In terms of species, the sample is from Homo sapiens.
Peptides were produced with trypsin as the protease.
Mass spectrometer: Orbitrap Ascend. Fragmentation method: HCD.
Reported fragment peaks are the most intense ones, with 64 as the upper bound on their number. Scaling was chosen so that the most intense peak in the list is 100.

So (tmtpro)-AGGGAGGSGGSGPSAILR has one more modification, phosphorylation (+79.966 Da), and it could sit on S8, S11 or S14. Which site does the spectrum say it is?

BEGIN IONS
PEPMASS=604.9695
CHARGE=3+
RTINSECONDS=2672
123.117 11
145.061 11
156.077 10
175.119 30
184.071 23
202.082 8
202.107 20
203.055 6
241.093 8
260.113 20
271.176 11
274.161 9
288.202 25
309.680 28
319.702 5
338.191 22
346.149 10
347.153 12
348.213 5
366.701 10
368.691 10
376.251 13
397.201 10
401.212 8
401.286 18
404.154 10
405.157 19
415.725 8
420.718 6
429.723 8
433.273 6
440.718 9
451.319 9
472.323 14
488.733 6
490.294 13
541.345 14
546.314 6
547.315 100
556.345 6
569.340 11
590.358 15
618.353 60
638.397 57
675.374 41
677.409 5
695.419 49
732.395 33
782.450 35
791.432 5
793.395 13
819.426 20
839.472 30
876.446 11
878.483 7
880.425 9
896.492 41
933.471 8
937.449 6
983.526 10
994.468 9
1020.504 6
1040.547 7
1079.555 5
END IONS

It is S14, and not S11, that fits y6 2+ at 368.691, y7 2+ at 397.201 and y7 at 793.395. The ion evidence from y7 at 793.395, b8 at 819.426 and b9 at 876.446 matches a modified S14 and not a modification on S8. The modification resides on S14; written in full, (tmtpro)-AGGGAGGSGGSGPS(ph)AILR.

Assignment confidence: 99%
Peaks accounted for:
y1 175.119
y2 288.202
y3 401.286
y4 472.323
y6 2+ 368.691
y7 793.395
y7 2+ 397.201
y8 880.425
y8 2+ 440.718
y9 937.449
y10 994.468
b1 376.251
b2 433.273
b3 490.294
b4 547.315
b5 618.353
b6 675.374
b7 732.395
b8 819.426
b9 876.446
b10 933.471
b11 1020.504
y2-NH3 271.176
y5-H3PO4 541.345
y6-H3PO4 638.397
y6-H3PO4 2+ 319.702
y7-H3PO4 695.419
y7-H3PO4 2+ 348.213
y8-H3PO4 782.450
y9-H3PO4 839.472
y10-H3PO4 896.492
y10-H2O 2+ 488.733
y11-H3PO4 983.526
y12-H3PO4 1040.547
a5 590.358
a8 791.432
int GS 145.061
int GGS-H2O 184.071
int GGS 202.082